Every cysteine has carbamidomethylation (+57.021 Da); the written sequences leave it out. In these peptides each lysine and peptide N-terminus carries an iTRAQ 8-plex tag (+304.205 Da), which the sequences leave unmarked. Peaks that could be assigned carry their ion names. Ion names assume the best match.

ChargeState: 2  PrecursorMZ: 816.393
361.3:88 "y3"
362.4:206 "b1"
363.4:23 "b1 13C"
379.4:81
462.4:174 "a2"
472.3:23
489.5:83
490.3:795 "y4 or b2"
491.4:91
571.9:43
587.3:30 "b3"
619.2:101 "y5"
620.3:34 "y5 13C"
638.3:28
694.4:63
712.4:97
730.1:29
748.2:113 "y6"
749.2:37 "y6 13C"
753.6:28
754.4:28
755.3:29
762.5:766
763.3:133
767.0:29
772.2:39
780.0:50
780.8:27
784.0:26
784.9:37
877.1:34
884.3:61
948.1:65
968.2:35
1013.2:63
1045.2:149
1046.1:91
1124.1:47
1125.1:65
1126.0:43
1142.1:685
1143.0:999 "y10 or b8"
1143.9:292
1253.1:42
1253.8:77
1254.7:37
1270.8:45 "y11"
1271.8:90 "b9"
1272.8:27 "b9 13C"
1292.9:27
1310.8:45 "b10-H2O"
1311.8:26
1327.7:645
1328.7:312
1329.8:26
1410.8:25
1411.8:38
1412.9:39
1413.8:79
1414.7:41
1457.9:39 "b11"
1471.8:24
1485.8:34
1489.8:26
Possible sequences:
1. GQPPAEEEEGER	99%
Molecular formula: C60[13C]7H106N19[15N]O27; Theoretical neutral mass: 1630.7741 Da; Bond coverage: 6 of 11; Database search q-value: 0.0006; Precursor neutral mass: 1630.771 Da

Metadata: In terms of species, the sample is from Rattus rattus. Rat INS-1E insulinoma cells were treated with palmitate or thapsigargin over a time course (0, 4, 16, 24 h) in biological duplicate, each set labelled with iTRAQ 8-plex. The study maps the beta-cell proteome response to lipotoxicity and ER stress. Experimental condition: material: INS-1E insulinoma cells; strain: INS-1E. Protein cleavage by trypsin. Instrument = LTQ Orbitrap Velos; fragmentation = CID. MS2 resolution: low (0.5 m/z tolerance).